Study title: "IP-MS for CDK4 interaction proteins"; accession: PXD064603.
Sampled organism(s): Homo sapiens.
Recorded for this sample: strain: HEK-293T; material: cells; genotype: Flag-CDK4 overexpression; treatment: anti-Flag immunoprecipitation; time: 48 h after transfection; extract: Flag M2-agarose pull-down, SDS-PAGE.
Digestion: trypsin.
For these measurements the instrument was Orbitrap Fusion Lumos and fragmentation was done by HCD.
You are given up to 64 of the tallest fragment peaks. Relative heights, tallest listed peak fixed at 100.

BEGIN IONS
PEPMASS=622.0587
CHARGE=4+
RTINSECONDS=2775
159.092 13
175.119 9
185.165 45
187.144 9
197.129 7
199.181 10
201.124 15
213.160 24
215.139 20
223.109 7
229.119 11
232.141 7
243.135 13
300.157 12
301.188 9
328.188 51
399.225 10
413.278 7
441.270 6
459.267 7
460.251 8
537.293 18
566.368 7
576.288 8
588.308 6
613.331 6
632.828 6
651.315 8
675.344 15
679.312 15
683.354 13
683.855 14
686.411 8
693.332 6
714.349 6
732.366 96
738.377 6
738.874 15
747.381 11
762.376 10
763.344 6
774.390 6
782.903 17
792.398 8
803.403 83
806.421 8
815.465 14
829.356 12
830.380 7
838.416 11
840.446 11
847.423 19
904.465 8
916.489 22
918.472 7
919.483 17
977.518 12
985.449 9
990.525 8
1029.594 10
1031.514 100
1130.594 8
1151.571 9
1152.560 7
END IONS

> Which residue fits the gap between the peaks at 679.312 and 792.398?
Observed difference: 113.086. Matching residue: leucine or isoleucine (L/I). Residue mass: 113.084.

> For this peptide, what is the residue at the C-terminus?
It is lysine (K).

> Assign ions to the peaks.
159.092 → W immonium
215.139 → a(2)
243.135 → b(2)
576.288 → y(9)^2
632.828 → y(10)^2
651.315 → a(5)
679.312 → b(5)
683.354 → y(11)^2
683.855 → y(11)^2 isotope
738.377 → y(12)-18^2
738.874 → y(12)-17^2
747.381 → y(12)^2
774.390 → b(6)-18
782.903 → y(13)^2
792.398 → b(6)
838.416 → y(14)-18^2
847.423 → y(14)^2
977.518 → y(8)
1151.571 → y(9)

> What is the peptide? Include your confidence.
LESYWIEAQTLC(+71.04)HTVNEHLK
Probability: 85%
Also possible: none

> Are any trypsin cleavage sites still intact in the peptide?
No missed cleavages.

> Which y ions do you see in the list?
y8, y9, y10, y11, y12, y13 and y14.

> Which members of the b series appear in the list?
b2, b5 and b6.